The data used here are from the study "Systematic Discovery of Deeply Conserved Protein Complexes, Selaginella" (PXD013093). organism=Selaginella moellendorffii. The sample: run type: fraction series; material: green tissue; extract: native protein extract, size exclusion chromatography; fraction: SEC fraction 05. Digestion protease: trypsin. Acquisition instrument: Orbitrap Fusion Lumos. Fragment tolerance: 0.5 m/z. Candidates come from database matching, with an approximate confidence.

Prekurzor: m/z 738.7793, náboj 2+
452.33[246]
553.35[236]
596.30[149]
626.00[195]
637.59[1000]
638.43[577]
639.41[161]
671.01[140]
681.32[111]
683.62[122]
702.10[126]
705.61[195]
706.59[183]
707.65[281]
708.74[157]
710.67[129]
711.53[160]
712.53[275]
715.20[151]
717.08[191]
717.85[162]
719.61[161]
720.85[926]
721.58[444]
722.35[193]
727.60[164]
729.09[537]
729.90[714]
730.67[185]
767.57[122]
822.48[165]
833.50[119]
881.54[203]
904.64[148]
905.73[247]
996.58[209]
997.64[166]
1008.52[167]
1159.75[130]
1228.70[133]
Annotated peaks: 452.33 -> y4, 638.43 -> y6, 767.57 -> y7, 881.54 -> y8, 996.58 -> y9, 1159.75 -> y10, 596.30 -> b5, 822.48 -> b7-NH3, 1008.52 -> b9-NH3, 729.90 -> prec-H2O 2+, 639.41 -> y6 iso1, 997.64 -> y9 iso1
First choice: SDDYDNEGEGYGR
Reliability: confident
Modifications: none
Mass error: +0.2 ppm
Matched intensity: 30%
Bonds covered: 6 of 12
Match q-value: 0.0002
Protein match: Uncharacterized protein (SELMODRAFT_444666, D8SBY8)
Residues: 67-79
Protein's organism: Selaginella moellendorffii
Order taken from the database: S1-D3, G8-E9, G10-R13